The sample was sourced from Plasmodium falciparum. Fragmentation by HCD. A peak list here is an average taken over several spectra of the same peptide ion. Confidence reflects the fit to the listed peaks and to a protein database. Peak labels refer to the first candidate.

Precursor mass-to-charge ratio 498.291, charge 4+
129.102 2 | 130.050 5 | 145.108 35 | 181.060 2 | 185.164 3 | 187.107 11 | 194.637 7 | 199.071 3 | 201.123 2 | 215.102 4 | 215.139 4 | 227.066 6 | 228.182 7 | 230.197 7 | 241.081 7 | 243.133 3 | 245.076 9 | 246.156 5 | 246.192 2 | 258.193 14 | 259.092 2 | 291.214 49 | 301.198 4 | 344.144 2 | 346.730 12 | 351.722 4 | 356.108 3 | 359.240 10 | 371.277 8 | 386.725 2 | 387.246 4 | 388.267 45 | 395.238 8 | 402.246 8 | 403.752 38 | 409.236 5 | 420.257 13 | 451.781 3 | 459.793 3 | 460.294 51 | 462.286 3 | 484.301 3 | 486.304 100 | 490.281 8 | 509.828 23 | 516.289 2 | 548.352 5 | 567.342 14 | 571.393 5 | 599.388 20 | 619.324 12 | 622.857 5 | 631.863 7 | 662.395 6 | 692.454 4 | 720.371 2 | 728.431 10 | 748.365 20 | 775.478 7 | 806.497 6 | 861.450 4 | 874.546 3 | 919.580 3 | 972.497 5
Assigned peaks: 291.214 = y1 | 420.257 = y2 | 692.454 = y3 | 346.730 = y3²⁺ | 806.497 = y4 | 403.752 = y4²⁺ | 919.580 = y5 | 460.294 = y5²⁺ | 509.828 = y6²⁺ | 567.342 = y7²⁺ | 631.863 = y8²⁺ | 258.193 = b1 | 371.277 = b2 | 486.304 = b3 | 599.388 = b4 | 728.431 = b5 | 972.497 = b7 | 402.246 = y2-H2O | 395.238 = y4-NH3²⁺ | 451.781 = y5-NH3²⁺ | 622.857 = y8-H2O²⁺ | 230.197 = a1 | 571.393 = a4 | 187.107 = internal-DV-CO | 215.102 = internal-DV | 215.139 = internal-LE-CO | 227.066 = internal-ED-H2O | 241.081 = internal-EE-H2O | 243.133 = internal-LE | 245.076 = internal-ED | 259.092 = internal-EE | 344.144 = internal-EDV | 387.246 = internal-NK(itraq4) | 516.289 = internal-NK(itraq4)E | 145.108 = tag ion
Candidate: (itraq4)-ILDLEEDVLNK(itraq4)EK(itraq4) [very high, 99%]
Chemical formula: C80[13C]9H152N19[15N]3O28
Theoretical neutral mass: 1989.1359 Da
Matched intensity: 73%